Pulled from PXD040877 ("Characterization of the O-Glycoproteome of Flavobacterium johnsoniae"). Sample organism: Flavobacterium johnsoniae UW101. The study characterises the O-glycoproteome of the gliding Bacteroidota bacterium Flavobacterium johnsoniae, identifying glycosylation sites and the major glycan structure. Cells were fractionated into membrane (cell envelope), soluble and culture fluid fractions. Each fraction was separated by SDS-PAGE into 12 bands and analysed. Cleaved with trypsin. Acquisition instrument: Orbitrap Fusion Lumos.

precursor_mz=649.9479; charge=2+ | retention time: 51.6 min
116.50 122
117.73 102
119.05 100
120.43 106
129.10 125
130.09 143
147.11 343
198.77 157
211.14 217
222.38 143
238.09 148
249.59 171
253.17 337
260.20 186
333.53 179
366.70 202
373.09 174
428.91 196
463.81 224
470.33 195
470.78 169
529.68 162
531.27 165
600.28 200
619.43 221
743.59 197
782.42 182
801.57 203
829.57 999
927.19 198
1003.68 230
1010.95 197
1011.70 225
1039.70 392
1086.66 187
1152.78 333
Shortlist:
  (+26)-IRPLLPLPLLK: possible, 60%
Observed mass: 1297.881 Da
Explained peaks: 129.10 [y1-H2O], 130.09 [y1-NH3], 147.11 [y1], 211.14 [int PL], 260.20 [y2], 463.81 [b8²⁺], 470.33 [y4], 619.43 [b5], 801.57 [a7], 829.57 [b7], 1003.68 [y9], 1011.70 [a9], 1039.70 [b9], 1152.78 [b10]